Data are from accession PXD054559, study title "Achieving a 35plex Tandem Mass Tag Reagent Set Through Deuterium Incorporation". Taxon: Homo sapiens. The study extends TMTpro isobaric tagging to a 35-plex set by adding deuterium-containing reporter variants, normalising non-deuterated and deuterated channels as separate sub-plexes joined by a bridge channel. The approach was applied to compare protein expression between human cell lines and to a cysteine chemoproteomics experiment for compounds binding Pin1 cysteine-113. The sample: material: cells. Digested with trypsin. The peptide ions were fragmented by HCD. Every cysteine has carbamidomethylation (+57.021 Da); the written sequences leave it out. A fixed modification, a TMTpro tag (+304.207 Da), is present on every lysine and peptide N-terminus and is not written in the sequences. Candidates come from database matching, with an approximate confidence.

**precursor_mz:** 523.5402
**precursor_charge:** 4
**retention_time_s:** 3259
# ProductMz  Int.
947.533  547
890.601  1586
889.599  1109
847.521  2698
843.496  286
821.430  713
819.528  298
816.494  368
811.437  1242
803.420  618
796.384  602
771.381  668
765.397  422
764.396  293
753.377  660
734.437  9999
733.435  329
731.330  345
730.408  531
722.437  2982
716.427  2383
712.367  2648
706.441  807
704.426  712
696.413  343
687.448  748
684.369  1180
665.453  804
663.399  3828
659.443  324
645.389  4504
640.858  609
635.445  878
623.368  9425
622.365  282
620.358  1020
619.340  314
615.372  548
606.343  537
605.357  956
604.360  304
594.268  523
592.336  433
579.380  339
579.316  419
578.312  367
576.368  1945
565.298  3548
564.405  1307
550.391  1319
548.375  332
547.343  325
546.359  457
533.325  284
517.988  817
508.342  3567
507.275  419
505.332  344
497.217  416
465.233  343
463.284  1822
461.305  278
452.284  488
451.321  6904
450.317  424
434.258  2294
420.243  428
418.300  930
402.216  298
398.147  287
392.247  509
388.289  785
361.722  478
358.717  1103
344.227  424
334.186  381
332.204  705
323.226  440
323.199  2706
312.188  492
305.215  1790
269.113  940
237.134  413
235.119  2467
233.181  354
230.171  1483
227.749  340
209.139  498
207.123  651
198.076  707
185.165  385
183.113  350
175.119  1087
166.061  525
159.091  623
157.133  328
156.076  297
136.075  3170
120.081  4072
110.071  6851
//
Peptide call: EMFVPHVMEHVK
Confidence in the match: almost certain, 99%
PTMs: only the fixed ones; Monoisotopic mass: 2090.1302 Da; Error: +0.7 ppm; Share of listed intensity explained: 30%; Backbone bonds with an ion: 10 of 11; From protein: Zinc finger protein Rlf (RLF, Q13129); Protein's organism: Homo sapiens
Peak assignments: 110.071 -> H immonium, 120.081 -> F immonium, 305.215 -> whole tag, 334.186 -> internal-VPH, 344.227 -> y3(2+), 398.147 -> internal-MEH, 434.258 -> b1, 451.321 -> y1, 497.217 -> internal-HVME, 550.391 -> y2, 565.298 -> b2, 592.336 -> y7(2+), 594.268 -> internal-PHVME, 640.858 -> y8(2+), 684.369 -> a3, 687.448 -> y3, 712.367 -> b3, 731.330 -> internal-PHVMEH, 771.381 -> b10(2+), 811.437 -> b4, 816.494 -> y4, 947.533 -> y5